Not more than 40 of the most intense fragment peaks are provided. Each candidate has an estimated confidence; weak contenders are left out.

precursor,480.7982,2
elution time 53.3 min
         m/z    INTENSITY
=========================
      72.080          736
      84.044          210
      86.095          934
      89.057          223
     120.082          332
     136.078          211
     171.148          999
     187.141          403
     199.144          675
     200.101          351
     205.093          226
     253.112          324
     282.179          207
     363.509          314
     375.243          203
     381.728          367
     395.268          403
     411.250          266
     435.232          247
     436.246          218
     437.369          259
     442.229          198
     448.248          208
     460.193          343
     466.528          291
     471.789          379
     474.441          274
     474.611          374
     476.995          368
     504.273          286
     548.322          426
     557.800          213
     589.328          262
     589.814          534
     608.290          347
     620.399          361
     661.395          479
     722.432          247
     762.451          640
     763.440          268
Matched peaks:
a(2)	171.15
imm. L/I	86.10
imm. V	72.08
b(2)	199.14
y(6)	762.45
y(5)	661.40
y(4)	548.32
b(4)-H2O	395.27
precursor-H2O++	471.79
y(6)++	381.73
y(3)	435.23
imm. Y	136.08
b(3)-H2O	282.18
Putative peptide: VVTLLYPR [very strong, 99%]
PTMs: none
Elemental formula: C46H77N11O11
Theoretical neutral mass: 959.5804 Da
Mass error: +1.5 ppm
Matched intensity: 46%
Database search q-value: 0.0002
Source protein: Putative quinone-oxidoreductase-like protein (L484_015811, W9RDN0)
Precursor neutral mass: 959.582 Da
Order taken from the database: Y6-R8

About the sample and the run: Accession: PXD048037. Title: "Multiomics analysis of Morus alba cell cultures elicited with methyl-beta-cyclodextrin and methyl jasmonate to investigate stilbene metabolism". The sample was obtained from Morus alba. Sample details: material: suspension culture cells; extract: total protein, phenol extraction, tryptic digest; time: 48 h. Protein digestion was performed with trypsin. MS2 spectra: CID, acquired on 6550 iFunnel Q-TOF LC/MS.